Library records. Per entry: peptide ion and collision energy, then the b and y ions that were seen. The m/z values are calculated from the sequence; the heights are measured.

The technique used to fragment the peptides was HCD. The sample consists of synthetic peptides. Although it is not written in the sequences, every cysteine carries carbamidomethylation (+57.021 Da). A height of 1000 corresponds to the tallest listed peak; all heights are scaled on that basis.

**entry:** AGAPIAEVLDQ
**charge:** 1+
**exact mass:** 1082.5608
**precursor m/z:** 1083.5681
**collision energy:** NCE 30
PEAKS
147.076;205 y1
200.103;80 b3
262.103;318 y2
297.156;352 b4
375.187;182 y3
410.240;625 b5
474.256;114 y4
481.277;568 b6
603.298;80 y5
610.320;1000 b7
709.388;955 b8
822.472;170 b9
884.472;318 y8
937.499;148 b10
955.509;68 y9

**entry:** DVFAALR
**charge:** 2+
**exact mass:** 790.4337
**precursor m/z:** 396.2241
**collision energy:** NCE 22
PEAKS
175.119;20 y1
215.103;240 b2
288.203;20 y2
289.176;180 y5^2
359.240;140 y3
362.171;40 b3
430.277;280 y4
577.346;1000 y5

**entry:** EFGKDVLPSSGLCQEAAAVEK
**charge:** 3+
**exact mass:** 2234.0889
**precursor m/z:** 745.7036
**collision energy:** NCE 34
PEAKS
147.113;620 y1
276.155;650 y2
277.118;120 b2
375.224;450 y3
446.261;730 y4
503.237;290 y9^2
517.298;680 y5
577.262;190 b5
588.335;870 y6
676.330;370 b6
717.378;790 y7
723.848;230 y14^2
789.414;780 b7
845.436;690 y8
973.499;110 b9
1005.467;1000 y9
1060.531;130 b10
1117.552;390 b11
1175.573;170 y11
1262.604;140 y12
1349.637;210 y13